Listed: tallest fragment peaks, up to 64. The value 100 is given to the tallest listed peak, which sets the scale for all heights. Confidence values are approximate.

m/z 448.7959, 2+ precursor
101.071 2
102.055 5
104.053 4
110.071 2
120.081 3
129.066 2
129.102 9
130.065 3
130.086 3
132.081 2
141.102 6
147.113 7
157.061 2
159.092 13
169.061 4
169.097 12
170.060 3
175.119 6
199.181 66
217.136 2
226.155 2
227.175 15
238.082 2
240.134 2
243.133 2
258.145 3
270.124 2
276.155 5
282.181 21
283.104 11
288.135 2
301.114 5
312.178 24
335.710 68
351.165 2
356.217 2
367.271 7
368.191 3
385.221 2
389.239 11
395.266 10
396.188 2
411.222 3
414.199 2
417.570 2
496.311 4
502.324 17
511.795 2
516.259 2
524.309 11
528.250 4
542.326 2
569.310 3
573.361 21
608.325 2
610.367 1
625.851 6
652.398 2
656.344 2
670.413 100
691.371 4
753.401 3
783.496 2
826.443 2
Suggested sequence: LLPALLEK (75%); or ILPALLEK (20%)
Leucine and isoleucine cannot be told apart here.
Measured neutral mass: 895.577 Da
Fragment matches, taking the likeliest candidate: y1 147.113, y2 276.155, y3 389.239, y4 502.324, y5 573.361, y6 670.413, y6++ 335.710, y7 783.496, b2 227.175, b4 395.266, y1-H2O 129.102, y1-NH3 130.086, y2-H2O 258.145, y6-H2O 652.398, a2 199.181, a4 367.271, PA-CO internal 141.102, PA internal 169.097, LE internal 243.133, LPA internal 282.181, LLE internal 356.217, PALLE internal 524.309, immonium E 102.055
Probably mixed in: EGNLQEWMIDRIPKTDHR (5+), giving y1 175.119, b3 301.114, y2 312.178, b4 414.199, y4 528.250, y5 656.344, y6 753.401

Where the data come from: The sample originates from Akkermansia muciniphila ATCC BAA-835. Conditions of this sample: strain: MucT (ATCC BAA-835); material: cells; medium: basal medium; treatment: vehicle control; time: 12 h. Proteins were subjected to digestion with trypsin. Precursors were fragmented using HCD; instrument: Orbitrap Exploris 480.